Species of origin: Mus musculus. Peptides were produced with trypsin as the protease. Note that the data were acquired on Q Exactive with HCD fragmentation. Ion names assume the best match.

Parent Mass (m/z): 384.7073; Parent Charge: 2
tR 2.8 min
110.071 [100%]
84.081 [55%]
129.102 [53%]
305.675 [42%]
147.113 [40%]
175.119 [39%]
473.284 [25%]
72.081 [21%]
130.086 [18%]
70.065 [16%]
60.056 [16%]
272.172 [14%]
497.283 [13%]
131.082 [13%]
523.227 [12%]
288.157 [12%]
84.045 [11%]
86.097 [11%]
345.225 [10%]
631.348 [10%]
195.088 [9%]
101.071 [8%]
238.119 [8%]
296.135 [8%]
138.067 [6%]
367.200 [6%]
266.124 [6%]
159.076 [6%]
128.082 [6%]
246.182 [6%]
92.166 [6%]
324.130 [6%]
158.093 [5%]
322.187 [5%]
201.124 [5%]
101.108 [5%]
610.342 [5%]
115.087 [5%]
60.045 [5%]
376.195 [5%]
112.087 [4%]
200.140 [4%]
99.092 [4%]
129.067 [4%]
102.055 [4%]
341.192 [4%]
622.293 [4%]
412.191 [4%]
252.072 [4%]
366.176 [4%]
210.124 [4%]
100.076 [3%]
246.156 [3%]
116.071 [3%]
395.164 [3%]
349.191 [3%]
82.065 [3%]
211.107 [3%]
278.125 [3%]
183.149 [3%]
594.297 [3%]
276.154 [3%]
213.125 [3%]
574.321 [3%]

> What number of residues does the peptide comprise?
Residue count: 7.

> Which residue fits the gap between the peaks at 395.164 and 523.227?
A residue mass of 128.059, that of glutamine (Q), matches the observed gap of 128.063.

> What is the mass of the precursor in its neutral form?
767.400 Da, obtained as 2 × (m/z − 1.00728).

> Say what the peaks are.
{"72.081": "imm. V", "84.045": "imm. E-H2O", "84.081": "imm. K-NH3", "101.071": "imm. Q", "101.108": "imm. K", "102.055": "imm. E", "110.071": "imm. H", "129.102": "y1-H2O", "130.086": "y1-NH3", "147.113": "y1", "195.088": "b2", "246.182": "y2", "296.135": "a3", "324.130": "b3", "376.195": "precursor-NH3²⁺", "395.164": "b4", "523.227": "b5", "574.321": "y5", "594.297": "a6", "622.293": "b6", "631.348": "y6"}

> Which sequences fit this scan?
HGEAQVK (90%)

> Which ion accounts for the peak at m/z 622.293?
m/z 622.293 is assigned as b6, that is, the first 6 residues (HGEAQV), charge 1+.

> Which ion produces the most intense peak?
The signal at m/z 110.071 is annotated imm. H: the immonium ion of histidine.

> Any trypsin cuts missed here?
No, none.